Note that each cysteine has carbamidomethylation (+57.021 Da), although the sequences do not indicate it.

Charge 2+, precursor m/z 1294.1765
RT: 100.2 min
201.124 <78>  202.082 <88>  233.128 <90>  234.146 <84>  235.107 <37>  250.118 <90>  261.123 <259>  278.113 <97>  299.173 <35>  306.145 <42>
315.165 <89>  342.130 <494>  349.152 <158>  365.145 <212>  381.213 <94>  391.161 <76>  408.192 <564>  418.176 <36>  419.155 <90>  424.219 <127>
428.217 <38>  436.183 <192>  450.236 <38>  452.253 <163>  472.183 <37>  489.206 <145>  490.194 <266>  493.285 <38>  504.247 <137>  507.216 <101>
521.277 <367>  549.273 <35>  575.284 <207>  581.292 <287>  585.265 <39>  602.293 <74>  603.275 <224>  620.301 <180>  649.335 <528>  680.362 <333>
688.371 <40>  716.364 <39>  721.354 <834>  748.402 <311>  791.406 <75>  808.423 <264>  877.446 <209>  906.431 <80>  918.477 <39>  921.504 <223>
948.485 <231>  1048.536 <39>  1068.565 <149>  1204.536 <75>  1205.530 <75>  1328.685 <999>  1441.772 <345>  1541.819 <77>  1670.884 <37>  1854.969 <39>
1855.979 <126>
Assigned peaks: 234.15: y2 | 381.21: y3 | 452.25: y4 | 581.29: y5 | 680.36: y6 | 808.42: y7 | 921.50: y8 | 1068.57: y9 | 1328.69: y11 | 1441.77: y12 | 1854.97: y16 | 201.12: b2 | 315.17: b3 | 549.27: b5 | 620.30: b6 | 918.48: b9 | 791.41: y7-NH3 | 602.29: b6-H2O | 603.28: b6-NH3 | 716.36: b7-NH3 | 299.17: ALN internal | 306.15: YAA internal | 349.15: NYA internal | 365.15: SNY internal | 408.19: PYF internal | 428.22: LNAE internal | 436.18: SNYA internal | 521.28: LPYF internal | 649.34: PYFLQ internal | 748.40: PYFLQV internal
Assignment: LSNYAALNAEVLPYFLQVEAFSK 99%
Theoretical neutral mass: 2586.3370 Da

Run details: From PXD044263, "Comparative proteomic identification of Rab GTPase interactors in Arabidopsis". The sample was obtained from Arabidopsis thaliana. Experimental condition: strain: Col-0; material: roots; treatment: naphthyl acetic acid; dose: 5 µM; time: 3 days after treatment (17 days growth); medium: 0.3x Murashige and Skoog, 1% sucrose, liquid; extract: anti-GFP co-immunoprecipitation of crosslinked microsomes. For digestion, trypsin was used. These spectra were measured on Q Exactive.